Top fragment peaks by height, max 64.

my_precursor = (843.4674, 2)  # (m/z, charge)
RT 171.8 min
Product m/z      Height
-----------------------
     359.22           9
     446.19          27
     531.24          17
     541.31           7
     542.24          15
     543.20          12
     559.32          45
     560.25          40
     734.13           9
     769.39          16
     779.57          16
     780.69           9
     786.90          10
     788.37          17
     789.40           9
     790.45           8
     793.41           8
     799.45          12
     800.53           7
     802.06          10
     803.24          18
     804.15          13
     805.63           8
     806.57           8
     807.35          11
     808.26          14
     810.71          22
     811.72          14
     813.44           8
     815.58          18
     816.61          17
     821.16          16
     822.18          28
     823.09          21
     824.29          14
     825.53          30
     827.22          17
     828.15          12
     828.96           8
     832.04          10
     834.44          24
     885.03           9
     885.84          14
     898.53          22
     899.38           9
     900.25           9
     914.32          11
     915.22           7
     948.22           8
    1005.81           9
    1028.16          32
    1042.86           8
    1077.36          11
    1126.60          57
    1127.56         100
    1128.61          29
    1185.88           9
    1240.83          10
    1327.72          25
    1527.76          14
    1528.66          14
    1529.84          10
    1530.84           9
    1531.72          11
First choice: (+229.16)-ESLPIELDQLSGR
Reliability: 0.99
Modified residues: a TMT 6/10/11-plex tag on the N-terminus; Calculated monoisotopic mass: 1684.9199 Da; Explained intensity: 39%; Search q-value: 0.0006
Matched peaks: b1 = 359.22; b2 = 446.19; a3 = 531.24; b3-H2O = 541.31; y5-H2O or b3-NH3 = 542.24; b3 = 559.32; b5 = 769.39; y7 = 788.37; y7 iso1 = 789.40; precursor-H2O^2 = 834.44; b6 = 898.53; b8 = 1126.60; y10 = 1127.56; y10 iso1 = 1128.61; y12 = 1327.72

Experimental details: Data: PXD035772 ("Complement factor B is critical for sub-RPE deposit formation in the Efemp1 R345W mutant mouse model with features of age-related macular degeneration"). This one is from Mus musculus. Proteins were digested with trypsin. Mass spectrometer Orbitrap Fusion Lumos, fragmentation CID. The fragment scans are low resolution (about ±0.5 m/z).